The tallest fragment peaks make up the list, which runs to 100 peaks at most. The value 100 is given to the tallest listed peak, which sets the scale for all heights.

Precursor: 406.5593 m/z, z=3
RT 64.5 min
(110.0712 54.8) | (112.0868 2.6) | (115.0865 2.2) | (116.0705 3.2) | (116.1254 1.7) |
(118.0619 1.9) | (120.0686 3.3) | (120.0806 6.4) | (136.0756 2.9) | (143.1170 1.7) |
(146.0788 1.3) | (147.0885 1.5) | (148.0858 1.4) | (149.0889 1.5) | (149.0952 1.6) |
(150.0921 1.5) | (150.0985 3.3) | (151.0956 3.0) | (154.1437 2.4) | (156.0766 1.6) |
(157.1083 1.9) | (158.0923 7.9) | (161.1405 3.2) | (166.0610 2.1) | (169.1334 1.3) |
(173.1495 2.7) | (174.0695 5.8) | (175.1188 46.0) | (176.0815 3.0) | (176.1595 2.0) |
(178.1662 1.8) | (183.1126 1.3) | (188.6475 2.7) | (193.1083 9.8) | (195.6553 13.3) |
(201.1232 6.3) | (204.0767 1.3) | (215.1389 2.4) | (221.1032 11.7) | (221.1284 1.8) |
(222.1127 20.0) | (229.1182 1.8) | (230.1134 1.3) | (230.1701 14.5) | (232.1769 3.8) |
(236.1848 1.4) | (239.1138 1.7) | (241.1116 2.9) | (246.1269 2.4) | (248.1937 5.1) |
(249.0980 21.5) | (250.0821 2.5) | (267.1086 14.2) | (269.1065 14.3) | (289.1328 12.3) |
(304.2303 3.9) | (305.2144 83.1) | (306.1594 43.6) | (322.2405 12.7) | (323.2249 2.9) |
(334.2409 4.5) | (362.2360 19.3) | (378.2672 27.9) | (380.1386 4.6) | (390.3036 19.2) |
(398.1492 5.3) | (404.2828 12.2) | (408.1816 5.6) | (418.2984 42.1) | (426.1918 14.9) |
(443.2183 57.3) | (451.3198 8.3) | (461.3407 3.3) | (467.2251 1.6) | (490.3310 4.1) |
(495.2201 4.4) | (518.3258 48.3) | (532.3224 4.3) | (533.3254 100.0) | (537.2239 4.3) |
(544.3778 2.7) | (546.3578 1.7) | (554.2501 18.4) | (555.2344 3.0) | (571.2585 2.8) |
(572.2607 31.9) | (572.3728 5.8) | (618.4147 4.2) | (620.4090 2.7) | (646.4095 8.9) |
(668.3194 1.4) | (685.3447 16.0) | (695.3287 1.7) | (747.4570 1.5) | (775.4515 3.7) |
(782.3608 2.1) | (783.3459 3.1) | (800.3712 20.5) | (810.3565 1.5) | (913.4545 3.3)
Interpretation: [TMTpro]-IDLEHMR, probability 0.99
Molecular formula: C46[13C]7H89N13[15N]2O15S
Calculated monoisotopic mass: 1216.6559 Da
Explained intensity: 68%
Source protein: Ras-related protein Rab-28 (Rab28, Q99KL7)
Protein positions: 131-137
Precursor neutral mass: 1216.656 Da
Stretches of unproven order: none
Ion assignments:
m/z 175.1188: y1
m/z 306.1594: y2
m/z 443.2183: y3
m/z 222.1127: y3²⁺
m/z 572.2607: y4
m/z 685.3447: y5
m/z 229.1182: y5³⁺
m/z 800.3712: y6
m/z 418.2984: b1
m/z 533.3254: b2
m/z 646.4095: b3
m/z 775.4515: b4
m/z 157.1083: y1-H2O
m/z 158.0923: y1-NH3
m/z 289.1328: y2-NH3
m/z 426.1918: y3-NH3
m/z 554.2501: y4-H2O
m/z 555.2344: y4-NH3
m/z 668.3194: y5-NH3
m/z 782.3608: y6-H2O
m/z 783.3459: y6-NH3
m/z 390.3036: a1
m/z 618.4147: a3
m/z 747.4570: a4
m/z 239.1138: int EH-CO
m/z 241.1116: int HM-CO
m/z 249.0980: int EH-H2O
m/z 267.1086: int EH
m/z 269.1065: int HM
m/z 380.1386: int EHM-H2O
m/z 398.1492: int EHM
m/z 495.2201: int DLEH
m/z 110.0712: imm H
m/z 112.0868: imm R-NH3
m/z 305.2144: tag ion

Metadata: Species of origin: Mus musculus. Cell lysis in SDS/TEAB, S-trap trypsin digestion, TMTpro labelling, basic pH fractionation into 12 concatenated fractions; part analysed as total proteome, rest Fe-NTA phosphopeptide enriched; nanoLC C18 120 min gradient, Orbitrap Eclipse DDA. The peptides come from proteins digested with trypsin.